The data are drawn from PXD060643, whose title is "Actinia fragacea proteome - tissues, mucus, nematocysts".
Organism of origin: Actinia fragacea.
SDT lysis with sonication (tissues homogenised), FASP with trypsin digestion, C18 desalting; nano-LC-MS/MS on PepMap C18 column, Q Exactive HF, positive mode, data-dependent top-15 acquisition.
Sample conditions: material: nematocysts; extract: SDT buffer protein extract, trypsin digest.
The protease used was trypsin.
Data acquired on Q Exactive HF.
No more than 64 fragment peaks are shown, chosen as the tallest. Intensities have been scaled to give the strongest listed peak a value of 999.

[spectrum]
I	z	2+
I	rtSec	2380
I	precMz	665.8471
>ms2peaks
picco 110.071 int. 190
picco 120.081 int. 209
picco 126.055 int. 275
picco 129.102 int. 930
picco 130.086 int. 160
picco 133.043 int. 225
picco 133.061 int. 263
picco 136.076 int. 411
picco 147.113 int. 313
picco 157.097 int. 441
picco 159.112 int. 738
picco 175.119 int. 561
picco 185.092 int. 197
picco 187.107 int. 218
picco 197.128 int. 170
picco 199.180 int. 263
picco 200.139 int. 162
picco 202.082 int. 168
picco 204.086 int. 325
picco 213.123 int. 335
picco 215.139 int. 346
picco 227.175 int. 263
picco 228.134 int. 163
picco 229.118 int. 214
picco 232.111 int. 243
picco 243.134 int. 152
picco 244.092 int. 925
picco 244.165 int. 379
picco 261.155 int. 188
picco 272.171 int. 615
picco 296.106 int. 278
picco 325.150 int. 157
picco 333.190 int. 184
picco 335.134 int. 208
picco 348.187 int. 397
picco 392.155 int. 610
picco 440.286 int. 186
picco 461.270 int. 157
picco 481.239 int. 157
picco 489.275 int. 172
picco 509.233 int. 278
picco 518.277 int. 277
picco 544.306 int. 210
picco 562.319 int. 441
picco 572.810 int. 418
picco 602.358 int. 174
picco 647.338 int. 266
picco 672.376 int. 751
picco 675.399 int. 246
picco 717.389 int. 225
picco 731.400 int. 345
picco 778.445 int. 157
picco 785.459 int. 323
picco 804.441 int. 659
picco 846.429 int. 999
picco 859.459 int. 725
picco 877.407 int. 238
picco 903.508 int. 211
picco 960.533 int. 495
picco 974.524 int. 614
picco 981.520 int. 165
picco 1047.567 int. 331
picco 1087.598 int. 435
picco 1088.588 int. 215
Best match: EGPSGVEITLSNK
P(correct): 0.99
Modified residues: none
Chemical formula: C56H95N15O22
Monoisotopic mass: 1329.6776 Da
Mass error: +1.5 ppm
Explained intensity: 25%
Backbone bonds with an ion: 11 of 12
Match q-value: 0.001
Neutral mass: 1329.680 Da
Residues whose order the peaks leave open: E1-G2
Annotated peaks: 129.102 = y1-H2O, 130.086 = y1-NH3, 147.113 = y1, 261.155 = y2, 348.187 = y3, 461.270 = y4, 509.233 = b6-H2O, 544.306 = y5-H2O, 562.319 = y5, 572.810 = y11²⁺, 675.399 = y6, 804.441 = y7, 903.508 = y8, 960.533 = y9, 1047.567 = y10